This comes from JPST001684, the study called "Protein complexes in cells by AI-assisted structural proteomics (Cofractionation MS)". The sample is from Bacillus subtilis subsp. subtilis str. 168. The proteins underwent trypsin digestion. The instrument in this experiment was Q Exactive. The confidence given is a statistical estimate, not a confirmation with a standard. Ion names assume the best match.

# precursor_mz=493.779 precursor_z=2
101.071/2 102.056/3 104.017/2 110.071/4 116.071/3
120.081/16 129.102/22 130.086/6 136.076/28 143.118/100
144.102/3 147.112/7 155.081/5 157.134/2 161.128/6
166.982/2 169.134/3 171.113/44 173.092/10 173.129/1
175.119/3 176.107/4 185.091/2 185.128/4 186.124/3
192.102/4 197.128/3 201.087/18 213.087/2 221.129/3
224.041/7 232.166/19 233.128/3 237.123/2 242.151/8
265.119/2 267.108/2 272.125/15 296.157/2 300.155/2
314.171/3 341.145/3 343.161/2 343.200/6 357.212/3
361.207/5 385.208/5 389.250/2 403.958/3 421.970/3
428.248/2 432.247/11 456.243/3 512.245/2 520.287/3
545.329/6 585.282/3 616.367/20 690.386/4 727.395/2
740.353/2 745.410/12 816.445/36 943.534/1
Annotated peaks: 147.112 y1 +K, 361.207 y3 +E[Methyl]A, 432.247 y4 +A, 545.329 y5 +L, 616.367 y6 +A, 745.410 y7 +E, 816.445 y8 +A, 171.113 b2 +AV, 242.151 b3 +A, 129.102 y1-H2O, 130.086 y1-NH3, 343.200 y3-H2O, 727.395 y7-H2O, 143.118 a2, 157.134 internal AL-CO, 173.092 internal AE-CO, 185.128 internal AL, 201.087 internal AE, 272.125 internal AEA, 300.155 internal VAE, 314.171 internal EAL, 385.208 internal AEAL, 102.056 imm(E)
Best match: AVAEALAE[Methyl]AK (40%); else AVAEALAEAK[Methyl] (10%); else anything else (50%)
Localization is not certain.